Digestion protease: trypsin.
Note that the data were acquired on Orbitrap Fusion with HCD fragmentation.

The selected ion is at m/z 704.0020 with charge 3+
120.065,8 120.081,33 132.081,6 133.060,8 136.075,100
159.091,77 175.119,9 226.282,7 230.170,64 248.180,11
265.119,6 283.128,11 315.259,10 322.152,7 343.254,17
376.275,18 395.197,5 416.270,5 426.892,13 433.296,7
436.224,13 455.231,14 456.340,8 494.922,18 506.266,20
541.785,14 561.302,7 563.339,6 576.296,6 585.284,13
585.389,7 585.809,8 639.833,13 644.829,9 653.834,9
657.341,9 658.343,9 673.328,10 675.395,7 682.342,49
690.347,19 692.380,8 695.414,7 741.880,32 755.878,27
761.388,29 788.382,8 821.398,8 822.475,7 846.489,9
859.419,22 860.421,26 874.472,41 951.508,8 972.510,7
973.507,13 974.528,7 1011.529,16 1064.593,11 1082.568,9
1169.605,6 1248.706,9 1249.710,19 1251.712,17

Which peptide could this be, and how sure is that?
[+229.1629]-TTEEALHASHGFMWYT
Confidence: very strong

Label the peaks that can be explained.
136.075  Y immonium
159.091  W immonium
230.170  whole tag
682.342  b11++
874.472  b6
120.081  F immonium
761.388  b5
755.878  b12++
506.266  b7++
690.347  b4
1011.529  b7
541.785  b8++
283.128  y2
1082.568  b8
653.834  b10++
644.829  b10-H2O++
120.065  y1
821.398  b13++
561.302  b3
1169.605  b9
576.296  b9-H2O++
265.119  y2-H2O